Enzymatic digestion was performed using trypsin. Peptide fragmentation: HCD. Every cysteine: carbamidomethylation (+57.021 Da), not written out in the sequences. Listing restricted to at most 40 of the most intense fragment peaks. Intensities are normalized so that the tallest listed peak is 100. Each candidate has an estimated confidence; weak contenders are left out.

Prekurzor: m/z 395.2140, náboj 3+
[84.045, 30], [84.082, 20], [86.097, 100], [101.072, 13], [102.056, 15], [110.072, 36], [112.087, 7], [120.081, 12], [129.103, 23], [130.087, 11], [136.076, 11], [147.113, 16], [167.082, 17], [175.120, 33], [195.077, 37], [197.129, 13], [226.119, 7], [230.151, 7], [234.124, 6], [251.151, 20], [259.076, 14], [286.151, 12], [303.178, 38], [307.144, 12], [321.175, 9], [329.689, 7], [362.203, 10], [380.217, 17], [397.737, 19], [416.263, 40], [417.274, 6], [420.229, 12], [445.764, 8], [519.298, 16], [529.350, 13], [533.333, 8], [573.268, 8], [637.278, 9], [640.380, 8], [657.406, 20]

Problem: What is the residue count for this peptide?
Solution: It has 9 residues.

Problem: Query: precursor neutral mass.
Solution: M = (m/z − 1.00728) × 3 = 1182.620 Da.

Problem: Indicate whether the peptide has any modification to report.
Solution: Yes (oxidation on M2).

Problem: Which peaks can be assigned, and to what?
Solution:
175.120 y(1) +R
303.178 y(2) +Q
416.263 y(3) +I
529.350 y(4) +I
657.406 y(5) +Q
397.737 y(6)++ +H
286.151 y(2)-NH3
640.380 y(5)-NH3
445.764 y(7)-NH3++
259.076 b(2)-H2O
637.278 b(5)-H2O
102.056 a(1)
251.151 int. LH
84.045 imm E-H2O
86.097 imm L/I
101.072 imm Q
110.072 imm H
112.087 imm R-NH3

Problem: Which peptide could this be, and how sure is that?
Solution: EM(+15.99)LHQIIQR
Match probability: 99%

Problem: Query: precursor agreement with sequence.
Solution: By calculation the m/z is 395.2133, which means an error of +1.9 ppm.

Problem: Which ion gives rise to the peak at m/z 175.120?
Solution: Peak m/z 175.120 -> y(1): the last residue (R), charge 1+.